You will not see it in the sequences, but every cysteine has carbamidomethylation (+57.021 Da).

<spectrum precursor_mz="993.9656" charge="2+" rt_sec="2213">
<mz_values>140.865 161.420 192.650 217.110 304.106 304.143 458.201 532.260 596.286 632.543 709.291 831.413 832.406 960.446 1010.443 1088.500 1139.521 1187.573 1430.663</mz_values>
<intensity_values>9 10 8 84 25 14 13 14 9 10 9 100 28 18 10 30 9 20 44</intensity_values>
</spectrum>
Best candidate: AASGGGGVGDAVQEPTTGNWR (strong)
Modified residues: none
Chemical formula: C82H127N27O31
Calculated monoisotopic mass: 1985.9191 Da
Explained intensity: 55%
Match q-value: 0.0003
Organism: Bos taurus
Order not shown by the fragments: A1-G7, G9-A11, P15-T17, G18-R21
Ions assigned: b7 (458.201), y4 (532.260), b9-18 (596.286), y7 (831.413), y8 (960.446), b13-17 (1010.443), y9 (1088.500), y10 (1187.573), y13 (1430.663)

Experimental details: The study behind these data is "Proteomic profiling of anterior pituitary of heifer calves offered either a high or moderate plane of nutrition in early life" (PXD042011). Taxon: Bos taurus. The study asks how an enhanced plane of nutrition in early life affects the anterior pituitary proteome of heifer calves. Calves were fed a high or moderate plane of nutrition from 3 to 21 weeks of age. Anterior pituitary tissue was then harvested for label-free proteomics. Conditions of this sample: material: anterior pituitary; time: 21 weeks of age. The digest was prepared with trypsin. Instrument: Q Exactive HF, HCD.